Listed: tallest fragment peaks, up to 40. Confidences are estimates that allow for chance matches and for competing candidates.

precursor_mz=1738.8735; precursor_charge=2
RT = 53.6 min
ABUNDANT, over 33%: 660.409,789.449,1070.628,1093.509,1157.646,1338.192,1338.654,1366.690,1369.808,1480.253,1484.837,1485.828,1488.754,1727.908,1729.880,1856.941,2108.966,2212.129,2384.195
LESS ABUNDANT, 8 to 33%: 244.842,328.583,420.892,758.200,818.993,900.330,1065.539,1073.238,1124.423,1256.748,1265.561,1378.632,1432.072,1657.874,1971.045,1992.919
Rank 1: (pyro)-QELFPFGPGHGDLELEAGDDLVSPALELSTALR [90%]
Calculated monoisotopic mass: 3475.7147 Da | Error: +5.1 ppm | Backbone bonds with an ion: 14 of 32
Ions assigned:
mz,ion
660.409,y6
789.449,y7
1070.628,y10
1157.646,y11
1369.808,y13
1484.837,y14
1727.908,y17
1856.941,y18
2212.129,y21
2384.195,y23
1338.192,y26²⁺
1366.690,y27²⁺
1488.754,y29²⁺
1093.509,b10
1265.561,b12
1378.632,b13
1992.919,b19
1480.253,y29-NH3²⁺
1729.880,prec-H2O²⁺
1485.828,y14 13C

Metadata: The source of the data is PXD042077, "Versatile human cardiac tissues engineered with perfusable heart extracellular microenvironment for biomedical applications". This one is from Sus scrofa domesticus. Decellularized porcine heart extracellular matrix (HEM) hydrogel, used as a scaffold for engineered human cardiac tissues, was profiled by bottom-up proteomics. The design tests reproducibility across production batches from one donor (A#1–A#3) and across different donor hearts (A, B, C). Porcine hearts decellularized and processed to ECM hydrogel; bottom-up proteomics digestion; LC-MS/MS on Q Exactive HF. Proteolytic enzyme: trypsin. Measured on Q Exactive HF (HCD).